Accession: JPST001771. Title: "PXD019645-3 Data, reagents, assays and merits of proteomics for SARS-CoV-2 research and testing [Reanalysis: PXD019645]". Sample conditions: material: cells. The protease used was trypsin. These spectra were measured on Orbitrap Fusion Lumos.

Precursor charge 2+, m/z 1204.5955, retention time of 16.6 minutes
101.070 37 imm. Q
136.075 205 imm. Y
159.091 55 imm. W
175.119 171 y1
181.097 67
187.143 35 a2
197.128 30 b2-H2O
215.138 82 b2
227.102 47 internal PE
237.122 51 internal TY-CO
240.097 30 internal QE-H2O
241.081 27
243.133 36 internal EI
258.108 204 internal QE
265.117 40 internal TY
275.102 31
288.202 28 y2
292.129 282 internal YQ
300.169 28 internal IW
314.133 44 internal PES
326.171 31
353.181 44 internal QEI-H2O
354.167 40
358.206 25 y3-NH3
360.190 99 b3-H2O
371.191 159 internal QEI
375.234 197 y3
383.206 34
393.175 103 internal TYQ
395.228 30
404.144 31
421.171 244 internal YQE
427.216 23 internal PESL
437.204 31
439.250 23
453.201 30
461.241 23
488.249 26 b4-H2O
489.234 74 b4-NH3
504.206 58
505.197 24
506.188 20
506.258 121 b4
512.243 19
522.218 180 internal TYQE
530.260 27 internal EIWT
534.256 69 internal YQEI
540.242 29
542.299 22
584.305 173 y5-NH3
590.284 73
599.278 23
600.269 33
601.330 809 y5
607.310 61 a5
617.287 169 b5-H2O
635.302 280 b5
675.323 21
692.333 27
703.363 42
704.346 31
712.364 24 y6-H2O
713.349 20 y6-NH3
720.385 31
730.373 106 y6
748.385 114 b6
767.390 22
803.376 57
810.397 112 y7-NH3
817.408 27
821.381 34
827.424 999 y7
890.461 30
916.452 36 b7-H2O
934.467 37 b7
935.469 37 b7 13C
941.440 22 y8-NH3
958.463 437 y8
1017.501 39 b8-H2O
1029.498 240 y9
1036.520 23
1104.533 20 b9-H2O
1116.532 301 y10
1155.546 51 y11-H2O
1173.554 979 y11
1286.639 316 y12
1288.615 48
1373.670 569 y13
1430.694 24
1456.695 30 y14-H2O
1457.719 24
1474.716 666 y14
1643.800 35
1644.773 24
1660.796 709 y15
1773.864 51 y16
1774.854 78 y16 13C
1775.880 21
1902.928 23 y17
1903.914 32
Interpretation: LTYQEIWTSLGSAMPEPESLR (99%)
Modifications: none; Formula: C107H166N26O35S; Calculated monoisotopic mass: 2407.1730 Da; Error: +1.4 ppm; Bonds covered: 17 of 20; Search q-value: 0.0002; Measured neutral mass: 2407.176 Da; Residues the ladder does not order: L1-T2, Y3-Q4, P17-E18